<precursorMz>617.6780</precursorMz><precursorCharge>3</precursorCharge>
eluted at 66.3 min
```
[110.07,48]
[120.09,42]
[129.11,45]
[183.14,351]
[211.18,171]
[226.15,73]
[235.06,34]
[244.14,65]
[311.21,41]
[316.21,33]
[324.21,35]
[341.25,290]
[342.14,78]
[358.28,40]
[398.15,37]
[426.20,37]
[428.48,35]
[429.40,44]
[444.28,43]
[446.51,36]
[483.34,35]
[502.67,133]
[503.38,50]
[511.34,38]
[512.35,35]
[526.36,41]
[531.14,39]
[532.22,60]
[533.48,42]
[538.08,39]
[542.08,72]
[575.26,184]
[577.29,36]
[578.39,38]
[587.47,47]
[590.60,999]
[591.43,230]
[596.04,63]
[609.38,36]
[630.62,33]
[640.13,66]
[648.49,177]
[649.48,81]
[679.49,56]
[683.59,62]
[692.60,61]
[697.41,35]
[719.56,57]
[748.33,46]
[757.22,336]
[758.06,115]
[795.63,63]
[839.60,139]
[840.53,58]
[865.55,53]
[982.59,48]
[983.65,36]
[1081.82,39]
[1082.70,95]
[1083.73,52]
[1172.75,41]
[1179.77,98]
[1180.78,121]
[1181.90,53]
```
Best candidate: GAPIFSVPPEHAPPLPPK
Probability: 0.99
Mods: none
Calculated monoisotopic mass: 1850.0091 Da
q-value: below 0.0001
What each peak is:
110.07 → imm H
120.09 → imm F
226.15 → b(3)
244.14 → y(2)
311.21 → a(4)
324.21 → y(3)-NH3
341.25 → y(3)
575.26 → y(16)^3
590.60 → y(11)^2
640.13 → y(12)^2
648.49 → y(6)
649.48 → y(6) M+1
683.59 → y(13)^2
719.56 → y(7)
757.22 → y(14)^2
839.60 → y(8)-NH3
840.53 → y(8)-NH3 M+1
1082.70 → y(10)
1083.73 → y(10) M+1
1179.77 → y(11)

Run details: The biological source of the sample is Toxoplasma gondii. The proteins underwent trypsin digestion. Instrument used: Orbitrap Eclipse. Low-resolution MS/MS; allow 0.5 m/z on fragment masses.